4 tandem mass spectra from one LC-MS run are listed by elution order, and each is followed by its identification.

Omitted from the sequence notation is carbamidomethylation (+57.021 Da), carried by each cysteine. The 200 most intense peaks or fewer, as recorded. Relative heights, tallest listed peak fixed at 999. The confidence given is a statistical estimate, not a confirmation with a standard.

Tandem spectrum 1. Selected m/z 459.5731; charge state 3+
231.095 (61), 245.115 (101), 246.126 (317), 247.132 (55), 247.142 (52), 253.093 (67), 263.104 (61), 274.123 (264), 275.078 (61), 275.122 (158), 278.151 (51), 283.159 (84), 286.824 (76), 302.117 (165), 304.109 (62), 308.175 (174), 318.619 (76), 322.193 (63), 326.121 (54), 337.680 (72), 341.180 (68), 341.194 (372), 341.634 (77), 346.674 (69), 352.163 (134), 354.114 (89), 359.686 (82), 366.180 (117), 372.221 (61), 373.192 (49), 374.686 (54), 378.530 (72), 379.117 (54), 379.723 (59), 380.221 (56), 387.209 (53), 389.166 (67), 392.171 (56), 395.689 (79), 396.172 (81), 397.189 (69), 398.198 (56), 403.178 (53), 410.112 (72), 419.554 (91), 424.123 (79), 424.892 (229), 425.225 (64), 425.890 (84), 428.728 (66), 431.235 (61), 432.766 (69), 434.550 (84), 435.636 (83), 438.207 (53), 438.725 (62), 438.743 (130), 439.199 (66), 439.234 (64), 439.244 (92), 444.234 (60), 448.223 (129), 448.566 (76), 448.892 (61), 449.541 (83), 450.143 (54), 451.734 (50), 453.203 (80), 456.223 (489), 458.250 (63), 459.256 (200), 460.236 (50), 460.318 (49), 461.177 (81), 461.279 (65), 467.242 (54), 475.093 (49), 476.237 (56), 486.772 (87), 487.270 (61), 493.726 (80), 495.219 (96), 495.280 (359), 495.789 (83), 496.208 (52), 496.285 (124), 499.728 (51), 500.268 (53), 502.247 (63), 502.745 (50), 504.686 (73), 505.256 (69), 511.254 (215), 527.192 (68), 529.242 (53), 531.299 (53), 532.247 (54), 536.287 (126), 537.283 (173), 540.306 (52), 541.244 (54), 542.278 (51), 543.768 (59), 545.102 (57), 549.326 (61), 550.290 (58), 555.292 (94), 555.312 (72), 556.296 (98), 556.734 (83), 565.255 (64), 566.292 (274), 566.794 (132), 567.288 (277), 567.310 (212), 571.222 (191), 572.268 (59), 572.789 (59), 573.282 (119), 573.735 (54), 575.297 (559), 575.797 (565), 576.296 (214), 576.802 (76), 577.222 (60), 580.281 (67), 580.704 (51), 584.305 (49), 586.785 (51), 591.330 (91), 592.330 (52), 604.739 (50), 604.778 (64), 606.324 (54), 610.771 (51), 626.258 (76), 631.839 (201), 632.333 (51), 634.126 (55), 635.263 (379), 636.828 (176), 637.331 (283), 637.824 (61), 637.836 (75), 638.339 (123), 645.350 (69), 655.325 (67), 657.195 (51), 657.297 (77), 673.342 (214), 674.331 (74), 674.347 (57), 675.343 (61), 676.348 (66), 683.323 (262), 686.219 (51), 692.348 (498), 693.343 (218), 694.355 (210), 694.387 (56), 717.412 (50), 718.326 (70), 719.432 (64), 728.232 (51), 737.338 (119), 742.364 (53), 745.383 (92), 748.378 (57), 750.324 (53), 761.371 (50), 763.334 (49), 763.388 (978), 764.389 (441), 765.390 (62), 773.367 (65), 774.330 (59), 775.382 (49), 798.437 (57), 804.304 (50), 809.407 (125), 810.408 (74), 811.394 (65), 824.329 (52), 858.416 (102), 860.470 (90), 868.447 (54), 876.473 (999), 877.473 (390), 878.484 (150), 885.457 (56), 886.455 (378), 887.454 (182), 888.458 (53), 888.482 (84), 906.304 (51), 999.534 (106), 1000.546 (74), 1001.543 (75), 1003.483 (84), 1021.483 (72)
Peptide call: NICILAHVDHGK, secure, 99%
Modified residues: only the fixed ones | Matched intensity: 36%
Identified fragments: y8 = 876.473, y7 = 763.388, y10 2+ isotope = 575.797, y10 2+ = 575.297, y6 = 692.348, y4 = 456.223, y7 isotope = 764.389, y8 isotope = 877.473, y3 = 341.194, y9 2+ = 495.280, y10-H2O 2+ = 566.292, y10 2+ 2nd isotope = 576.296, y11 2+ = 631.839, internal AHV = 308.175, y5-H2O = 537.283, y8 2nd isotope = 878.484, internal HVD = 352.163, y10-H2O 2+ isotope = 566.794, y8 2+ = 438.743, y5 = 555.292, y8 2+ isotope = 439.244, y7-H2O = 745.383, y9-NH3 2+ = 486.772, y10 2+ 3rd isotope = 576.802, y6-H2O = 674.331, y6 2+ = 346.674, y4-NH3 = 439.199, y7 2nd isotope = 765.390, y9-NH3 2+ isotope = 487.270, internal ICI = 387.209, y4-H2O = 438.207, y5 2+ = 278.151, y7-H2O 2+ = 373.192

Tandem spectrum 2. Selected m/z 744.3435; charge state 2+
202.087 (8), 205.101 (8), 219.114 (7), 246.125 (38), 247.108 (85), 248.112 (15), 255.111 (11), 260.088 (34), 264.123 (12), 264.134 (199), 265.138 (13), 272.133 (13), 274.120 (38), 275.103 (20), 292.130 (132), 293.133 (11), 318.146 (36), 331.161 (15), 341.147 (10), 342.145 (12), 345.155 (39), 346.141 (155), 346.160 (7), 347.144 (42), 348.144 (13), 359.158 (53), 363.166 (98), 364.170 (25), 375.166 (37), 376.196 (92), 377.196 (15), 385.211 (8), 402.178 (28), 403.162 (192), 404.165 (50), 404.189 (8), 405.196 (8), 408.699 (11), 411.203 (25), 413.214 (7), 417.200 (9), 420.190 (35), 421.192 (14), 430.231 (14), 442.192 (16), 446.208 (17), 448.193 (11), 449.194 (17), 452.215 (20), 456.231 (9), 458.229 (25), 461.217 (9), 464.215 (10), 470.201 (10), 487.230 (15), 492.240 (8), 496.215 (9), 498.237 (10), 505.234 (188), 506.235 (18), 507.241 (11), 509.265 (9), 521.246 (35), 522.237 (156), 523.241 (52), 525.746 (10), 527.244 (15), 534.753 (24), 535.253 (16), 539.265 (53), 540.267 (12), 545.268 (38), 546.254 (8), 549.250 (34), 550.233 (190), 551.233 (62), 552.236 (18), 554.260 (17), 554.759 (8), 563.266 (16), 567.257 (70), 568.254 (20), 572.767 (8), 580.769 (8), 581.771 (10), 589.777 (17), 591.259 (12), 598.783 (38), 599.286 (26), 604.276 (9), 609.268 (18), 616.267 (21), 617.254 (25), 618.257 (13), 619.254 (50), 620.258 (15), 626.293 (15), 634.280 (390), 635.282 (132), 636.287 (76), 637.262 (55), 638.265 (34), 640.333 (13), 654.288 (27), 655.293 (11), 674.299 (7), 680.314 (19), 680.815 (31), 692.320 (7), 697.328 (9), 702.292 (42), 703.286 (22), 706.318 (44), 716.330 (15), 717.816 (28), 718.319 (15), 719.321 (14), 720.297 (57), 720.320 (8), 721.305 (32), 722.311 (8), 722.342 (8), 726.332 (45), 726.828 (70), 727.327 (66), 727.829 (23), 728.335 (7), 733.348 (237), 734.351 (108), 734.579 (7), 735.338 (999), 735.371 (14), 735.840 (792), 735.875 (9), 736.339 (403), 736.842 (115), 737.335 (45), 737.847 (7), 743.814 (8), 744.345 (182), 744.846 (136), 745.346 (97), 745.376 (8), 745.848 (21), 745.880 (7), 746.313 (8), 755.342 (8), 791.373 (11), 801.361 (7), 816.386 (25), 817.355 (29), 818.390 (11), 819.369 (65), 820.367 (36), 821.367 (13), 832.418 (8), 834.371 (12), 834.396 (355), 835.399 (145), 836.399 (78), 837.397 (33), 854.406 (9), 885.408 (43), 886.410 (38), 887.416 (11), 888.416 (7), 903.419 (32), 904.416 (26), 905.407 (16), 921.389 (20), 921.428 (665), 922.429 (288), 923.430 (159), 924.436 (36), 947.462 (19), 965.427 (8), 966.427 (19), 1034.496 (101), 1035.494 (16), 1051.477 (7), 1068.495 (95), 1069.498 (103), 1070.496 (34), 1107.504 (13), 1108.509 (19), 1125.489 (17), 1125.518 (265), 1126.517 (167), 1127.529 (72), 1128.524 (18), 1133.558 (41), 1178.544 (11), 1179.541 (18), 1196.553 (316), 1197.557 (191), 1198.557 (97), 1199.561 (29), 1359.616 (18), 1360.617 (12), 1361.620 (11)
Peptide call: QYAGFSTVEESNR, secure, 99%
Modified residues: none | Matched intensity: 81%
Identified fragments: prec-H2O 2+ = 735.338, prec-H2O 2+ isotope = 735.840, y8 = 921.428, prec-H2O 2+ 2nd isotope = 736.339, y5 = 634.280, y7 = 834.396, y11 = 1196.553, y8 isotope = 922.429, y10 = 1125.518, y6 = 733.348, a2 = 264.134, b4-NH3 = 403.162, y11 isotope = 1197.557, b5-NH3 = 550.233, y4 = 505.234, prec 2+ = 744.345, y10 isotope = 1126.517, y8 2nd isotope = 923.430, b3-NH3 = 346.141, y7 isotope = 835.399, prec 2+ isotope = 744.846, y5 isotope = 635.282, b2 = 292.130, prec-H2O 2+ 3rd isotope = 736.842, y6 isotope = 734.351, y9 isotope = 1069.498, b3 = 363.166, prec 2+ 2nd isotope = 745.346, y11 2nd isotope = 1198.557, y9 = 1068.495, y3 = 376.196, y7 2nd isotope = 836.399, y5 2nd isotope = 636.287, y10 2nd isotope = 1127.529, b5 = 567.257, b5-NH3 isotope = 551.233, b6-NH3 = 637.262, a5 = 539.265, b4-NH3 isotope = 404.165, b3-NH3 isotope = 347.144, b3-H2O = 345.155, y11 2+ = 598.783, b2-H2O = 274.120, y8 3rd isotope = 924.436, b4 = 420.190, b5-H2O = 549.250, y9 2nd isotope = 1070.496, b6-NH3 isotope = 638.265, y7 3rd isotope = 837.397, y8-H2O = 903.419, y12 2+ isotope = 680.815, y11 3rd isotope = 1199.561, b4-H2O = 402.178, b6 = 654.288, y11 2+ isotope = 599.286, y8-H2O isotope = 904.416, y5-NH3 = 617.254, b3 isotope = 364.170, y7-H2O = 816.386, y9 2+ = 534.753, prec 2+ 3rd isotope = 745.848, y5-H2O = 616.267, y8-H2O 2+ = 452.215, b2-NH3 = 275.103, b9-NH3 = 966.427, y12 2+ = 680.314, y11-NH3 = 1179.541, y12 = 1359.616, b5-NH3 2nd isotope = 552.236, y4 isotope = 506.235, y10 3rd isotope = 1128.524, y11-H2O 2+ = 589.777, y10-H2O 2+ = 554.260, y10 2+ = 563.266, y9 2+ isotope = 535.253, y6-NH3 = 716.330, a6 = 626.293, y4-H2O = 487.230, y3 isotope = 377.196, b4 isotope = 421.192, b3-NH3 2nd isotope = 348.144, y2-NH3 = 272.133, y5-NH3 isotope = 618.257, a2 isotope = 265.138, y10-H2O = 1107.504, y12 isotope = 1360.617, a5 isotope = 540.267, b6 isotope = 655.293, y11-H2O = 1178.544, y7-H2O 2+ = 408.699, y4 2nd isotope = 507.241, b2 isotope = 293.133, y12 2nd isotope = 1361.620, y9-H2O 2+ = 525.746, internal STVE = 417.200, y8 2+ = 461.217, b8 = 854.406, b7 = 755.342, b9-H2O = 965.427, y10-H2O 2+ isotope = 554.759, b3-H2O isotope = 346.160, y9-NH3 = 1051.477

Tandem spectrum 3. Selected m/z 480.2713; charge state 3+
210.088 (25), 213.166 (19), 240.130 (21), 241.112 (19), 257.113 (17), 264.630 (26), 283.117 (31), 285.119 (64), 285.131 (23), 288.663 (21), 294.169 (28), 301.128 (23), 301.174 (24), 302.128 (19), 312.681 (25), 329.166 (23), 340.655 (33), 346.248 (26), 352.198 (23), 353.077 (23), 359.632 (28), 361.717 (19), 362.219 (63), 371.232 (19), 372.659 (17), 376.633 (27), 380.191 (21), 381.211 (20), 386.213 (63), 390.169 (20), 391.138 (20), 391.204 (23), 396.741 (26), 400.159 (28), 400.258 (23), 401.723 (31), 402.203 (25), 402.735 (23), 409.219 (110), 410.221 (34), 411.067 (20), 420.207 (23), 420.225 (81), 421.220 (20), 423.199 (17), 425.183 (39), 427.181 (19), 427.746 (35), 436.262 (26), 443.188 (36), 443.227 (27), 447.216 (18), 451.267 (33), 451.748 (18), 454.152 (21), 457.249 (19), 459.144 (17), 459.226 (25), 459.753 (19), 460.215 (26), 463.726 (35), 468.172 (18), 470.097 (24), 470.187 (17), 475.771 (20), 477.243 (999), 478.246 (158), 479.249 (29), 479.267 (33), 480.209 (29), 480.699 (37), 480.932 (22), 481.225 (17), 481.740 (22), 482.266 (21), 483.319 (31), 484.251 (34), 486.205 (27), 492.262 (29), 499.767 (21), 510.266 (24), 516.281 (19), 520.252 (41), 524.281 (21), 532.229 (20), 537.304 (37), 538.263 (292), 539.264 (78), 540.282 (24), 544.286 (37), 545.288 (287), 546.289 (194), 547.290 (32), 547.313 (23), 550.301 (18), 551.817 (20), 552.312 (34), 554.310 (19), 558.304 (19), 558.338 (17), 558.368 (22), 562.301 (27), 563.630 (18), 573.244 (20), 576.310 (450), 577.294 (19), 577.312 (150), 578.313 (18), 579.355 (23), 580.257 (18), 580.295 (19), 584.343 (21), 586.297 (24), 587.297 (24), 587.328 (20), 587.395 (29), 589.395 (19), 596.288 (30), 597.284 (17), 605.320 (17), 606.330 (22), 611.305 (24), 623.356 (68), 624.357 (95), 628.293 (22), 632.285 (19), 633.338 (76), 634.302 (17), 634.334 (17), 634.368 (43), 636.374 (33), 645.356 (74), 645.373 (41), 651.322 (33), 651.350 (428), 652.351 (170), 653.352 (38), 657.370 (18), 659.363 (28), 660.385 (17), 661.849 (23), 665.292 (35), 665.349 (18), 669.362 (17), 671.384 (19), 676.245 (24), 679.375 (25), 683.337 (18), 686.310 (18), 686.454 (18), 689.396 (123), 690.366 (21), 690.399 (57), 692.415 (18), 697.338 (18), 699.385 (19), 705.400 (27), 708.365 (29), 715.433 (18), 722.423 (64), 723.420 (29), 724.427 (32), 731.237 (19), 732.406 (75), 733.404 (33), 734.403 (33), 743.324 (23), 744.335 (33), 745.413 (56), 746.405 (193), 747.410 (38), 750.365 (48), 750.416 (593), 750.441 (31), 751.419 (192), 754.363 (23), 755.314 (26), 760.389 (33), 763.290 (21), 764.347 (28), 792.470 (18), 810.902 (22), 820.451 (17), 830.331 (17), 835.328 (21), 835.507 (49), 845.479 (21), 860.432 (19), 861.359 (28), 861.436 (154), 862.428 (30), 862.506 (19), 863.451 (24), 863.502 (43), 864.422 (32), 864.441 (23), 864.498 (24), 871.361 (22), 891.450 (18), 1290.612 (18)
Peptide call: ASIHEIVLVGGSTR, secure, 99%
Modified residues: none | Matched intensity: 48%
Identified fragments: y5 = 477.243, b7 = 750.416, y6 = 576.310, b6 = 651.350, b5 = 538.263, b7 isotope = 751.419, b6 isotope = 652.351, y5 isotope = 478.246, y6 isotope = 577.312, y7 = 689.396, b4 = 409.219, y4 = 420.225, b5 isotope = 539.264, b6-H2O = 633.338, b7-H2O = 732.406, a6 = 623.356, a7 = 722.423, y7 isotope = 690.399, a8 = 835.507, b8 = 863.502, b5-H2O = 520.252, b6 2nd isotope = 653.352, b4 isotope = 410.221, b7-H2O isotope = 733.404, a7 isotope = 723.420, y5 2nd isotope = 479.249, y5-NH3 = 460.215, a5 = 510.266, y6 2+ = 288.663, internal IHE = 380.191, y6-H2O = 558.304, y7-H2O = 671.384, y6 2nd isotope = 578.313

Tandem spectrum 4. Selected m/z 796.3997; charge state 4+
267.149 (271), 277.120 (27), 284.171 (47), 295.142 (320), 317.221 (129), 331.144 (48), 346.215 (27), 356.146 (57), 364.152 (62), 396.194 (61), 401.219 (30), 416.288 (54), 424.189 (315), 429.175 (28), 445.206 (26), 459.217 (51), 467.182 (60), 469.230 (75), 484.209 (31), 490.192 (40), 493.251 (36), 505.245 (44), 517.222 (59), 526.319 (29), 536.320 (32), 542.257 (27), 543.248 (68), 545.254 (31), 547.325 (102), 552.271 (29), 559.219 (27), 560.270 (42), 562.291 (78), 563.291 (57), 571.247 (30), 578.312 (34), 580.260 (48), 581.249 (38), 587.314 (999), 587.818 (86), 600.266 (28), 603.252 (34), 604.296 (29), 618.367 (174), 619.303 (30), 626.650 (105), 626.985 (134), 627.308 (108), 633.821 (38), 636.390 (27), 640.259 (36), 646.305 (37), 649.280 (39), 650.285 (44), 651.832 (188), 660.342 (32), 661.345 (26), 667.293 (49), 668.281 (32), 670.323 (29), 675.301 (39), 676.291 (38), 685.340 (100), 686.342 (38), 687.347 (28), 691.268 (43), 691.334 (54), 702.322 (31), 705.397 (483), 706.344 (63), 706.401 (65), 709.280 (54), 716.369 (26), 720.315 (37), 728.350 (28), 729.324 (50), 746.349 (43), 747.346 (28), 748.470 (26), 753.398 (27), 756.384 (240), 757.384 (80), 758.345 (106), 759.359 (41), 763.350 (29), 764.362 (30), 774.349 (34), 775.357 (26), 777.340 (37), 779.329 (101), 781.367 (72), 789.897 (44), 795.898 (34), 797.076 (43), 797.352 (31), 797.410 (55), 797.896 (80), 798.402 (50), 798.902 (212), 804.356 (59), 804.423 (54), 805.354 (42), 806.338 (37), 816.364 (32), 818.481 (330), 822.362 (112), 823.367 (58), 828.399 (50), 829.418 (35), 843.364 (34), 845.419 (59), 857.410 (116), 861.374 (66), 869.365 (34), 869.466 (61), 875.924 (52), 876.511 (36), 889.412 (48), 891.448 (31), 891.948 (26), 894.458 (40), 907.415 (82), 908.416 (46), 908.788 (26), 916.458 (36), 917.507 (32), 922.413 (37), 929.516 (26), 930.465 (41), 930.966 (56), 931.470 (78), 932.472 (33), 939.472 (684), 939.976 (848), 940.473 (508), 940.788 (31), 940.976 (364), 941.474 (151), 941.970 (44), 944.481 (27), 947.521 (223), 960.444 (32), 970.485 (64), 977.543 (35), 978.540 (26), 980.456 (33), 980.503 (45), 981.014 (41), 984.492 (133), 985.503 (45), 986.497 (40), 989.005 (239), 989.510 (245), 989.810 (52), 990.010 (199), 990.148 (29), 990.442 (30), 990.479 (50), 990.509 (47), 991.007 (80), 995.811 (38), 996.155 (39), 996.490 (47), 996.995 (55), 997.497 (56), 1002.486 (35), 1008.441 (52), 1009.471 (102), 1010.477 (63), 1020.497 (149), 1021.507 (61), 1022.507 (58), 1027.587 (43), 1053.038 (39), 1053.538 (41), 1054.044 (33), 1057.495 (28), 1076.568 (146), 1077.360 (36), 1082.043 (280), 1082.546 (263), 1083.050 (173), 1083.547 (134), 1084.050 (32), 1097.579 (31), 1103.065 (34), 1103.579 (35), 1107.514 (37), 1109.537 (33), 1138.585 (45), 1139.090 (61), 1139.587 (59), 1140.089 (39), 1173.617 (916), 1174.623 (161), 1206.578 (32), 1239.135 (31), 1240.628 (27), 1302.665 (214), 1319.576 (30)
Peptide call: VVFDTGSSNLWVPSVHCSILDIACQLHK, probable, 85%; alternatively something unlisted, outside chance, 15%
Modified residues: only the fixed ones | Matched intensity: 36%
Identified fragments: y16 2+ isotope = 939.976, y16 2+ = 939.472, y16 2+ 2nd isotope = 940.473, y16 2+ 3rd isotope = 940.976, y18 2+ = 1082.043, y18 2+ isotope = 1082.546, y17 2+ isotope = 989.510, y6 = 756.384, y17 2+ = 989.005, y17 2+ 2nd isotope = 990.010, y18 2+ 2nd isotope = 1083.050, b10 = 1020.497, y16 3+ isotope = 626.985, y18 2+ 3rd isotope = 1083.547, y8 = 984.492, y16 3+ = 626.650, y5 = 685.340, b9 = 907.415, y6 isotope = 757.384, b5 = 562.291, y16-NH3 2+ isotope = 931.470, b7 = 706.344, internal FDT = 364.152, b10 isotope = 1021.507, y7 = 869.466, y19 2+ isotope = 1139.090, y19 2+ 2nd isotope = 1139.587, b10 2nd isotope = 1022.507, b5 isotope = 563.291, y16-NH3 2+ = 930.966, b9-H2O = 889.412, y2 = 284.171, b9 isotope = 908.416, y8 isotope = 985.503, y19 2+ = 1138.585, y16-H2O 2+ = 930.465, y19 2+ 3rd isotope = 1140.089, internal PSVHC = 581.249, y5 isotope = 686.342, b10-H2O = 1002.486, internal PSVHCS = 668.281, b11 = 1206.578, y9 = 1097.579, y21 2+ = 1239.135, b6 = 619.303, y5 2nd isotope = 687.347, b23-H2O 2+ = 1240.628, b3 = 346.215

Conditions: This one is from Adineta vaga. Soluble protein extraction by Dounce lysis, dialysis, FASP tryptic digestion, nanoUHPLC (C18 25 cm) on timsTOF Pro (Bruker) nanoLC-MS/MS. Experimental condition: material: whole animal soluble protein extract. Digestion was done with trypsin. Data acquired on timsTOF Pro.